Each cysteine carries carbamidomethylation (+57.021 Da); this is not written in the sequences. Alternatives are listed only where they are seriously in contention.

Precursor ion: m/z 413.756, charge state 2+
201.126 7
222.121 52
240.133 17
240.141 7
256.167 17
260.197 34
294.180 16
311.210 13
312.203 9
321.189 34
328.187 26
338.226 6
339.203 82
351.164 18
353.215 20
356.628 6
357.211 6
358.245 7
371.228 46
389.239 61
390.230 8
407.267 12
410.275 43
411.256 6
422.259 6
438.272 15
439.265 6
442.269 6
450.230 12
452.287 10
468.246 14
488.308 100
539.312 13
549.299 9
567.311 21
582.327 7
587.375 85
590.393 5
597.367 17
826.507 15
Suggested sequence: [-17.0265]-QKVVELK, probability 99%
Modified residues: cyclisation to pyroglutamate on the N-terminus; Elemental formula: C38H67N9O11; Calculated mass: 825.4960 Da; Backbone bonds with an ion: 5 of 6; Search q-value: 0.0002; Protein: Translation initiation factor IF-3 (infC, B8H312); Position in protein: 85-91; Observed mass: 825.497 Da
Identified fragments:
y4 488.308
y5 587.375
b3 339.203
y3 389.239
b2-18 222.121
y3-18 371.228
a4 410.275
b3-18 321.189
y2 260.197
internal VVE 328.187
b5 567.311
b2 240.133
precursor 826.507
b4 438.272
a3 311.210
b5-18 549.299
y6(2+) 358.245

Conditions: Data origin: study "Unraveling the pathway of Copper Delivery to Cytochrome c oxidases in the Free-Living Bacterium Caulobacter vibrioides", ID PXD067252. This one is from Caulobacter vibrioides NA1000. Conditions of this sample: strain: NA1000; material: whole cells. Protease: trypsin. Source instrument: timsTOF Pro.